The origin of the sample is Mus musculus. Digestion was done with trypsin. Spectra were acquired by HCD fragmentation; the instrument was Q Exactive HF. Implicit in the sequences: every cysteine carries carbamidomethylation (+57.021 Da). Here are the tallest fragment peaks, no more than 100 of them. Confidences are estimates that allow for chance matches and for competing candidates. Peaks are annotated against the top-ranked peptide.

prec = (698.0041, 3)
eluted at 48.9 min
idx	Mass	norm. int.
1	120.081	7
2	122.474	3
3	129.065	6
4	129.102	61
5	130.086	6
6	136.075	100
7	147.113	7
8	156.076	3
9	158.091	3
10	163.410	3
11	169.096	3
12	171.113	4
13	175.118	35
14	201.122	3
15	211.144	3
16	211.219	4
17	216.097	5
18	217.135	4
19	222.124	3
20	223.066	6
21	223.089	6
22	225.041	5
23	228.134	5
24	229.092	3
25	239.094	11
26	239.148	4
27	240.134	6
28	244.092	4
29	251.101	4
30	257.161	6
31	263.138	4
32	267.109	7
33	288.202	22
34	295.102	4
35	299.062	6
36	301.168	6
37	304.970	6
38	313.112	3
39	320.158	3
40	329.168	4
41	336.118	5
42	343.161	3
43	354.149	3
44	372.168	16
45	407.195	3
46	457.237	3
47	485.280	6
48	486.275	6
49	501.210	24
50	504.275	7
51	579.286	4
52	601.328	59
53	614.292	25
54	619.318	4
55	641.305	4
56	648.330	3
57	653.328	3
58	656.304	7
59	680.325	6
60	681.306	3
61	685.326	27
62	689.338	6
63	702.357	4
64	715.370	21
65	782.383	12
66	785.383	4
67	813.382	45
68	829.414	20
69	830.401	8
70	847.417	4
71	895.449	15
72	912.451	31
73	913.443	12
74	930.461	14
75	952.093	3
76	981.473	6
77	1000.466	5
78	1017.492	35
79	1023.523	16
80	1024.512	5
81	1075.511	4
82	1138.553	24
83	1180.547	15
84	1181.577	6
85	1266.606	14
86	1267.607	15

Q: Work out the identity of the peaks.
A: 175.118 is y1, 288.202 is y2, 504.275 is y4, 601.328 is y5, 301.168 is y5(2+), 715.370 is y6, 829.414 is y7, 930.461 is y8, 1017.492 is y9, 1180.547 is y10, 372.168 is b3, 501.210 is b4, 614.292 is b5, 685.326 is b6, 813.382 is b7, 407.195 is b7(2+), 912.451 is b8, 1075.511 is b9, 158.091 is y1-NH3, 913.443 is y8-NH3, 1000.466 is y9-NH3, 354.149 is b3-H2O, 680.325 is b12-H2O(2+), 216.097 is int TN, 228.134 is int QV, 229.092 is int NN, 251.101 is int YS, 263.138 is int VY, 267.109 is int HE, 136.075 is immonium Y

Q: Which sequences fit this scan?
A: {"AYHELAQVYSTNNPSELR": "99%"}

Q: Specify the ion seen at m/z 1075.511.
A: m/z: 1075.511 | Ion: b9 | Description: the first 9 residues (AYHELAQVY), charge 1+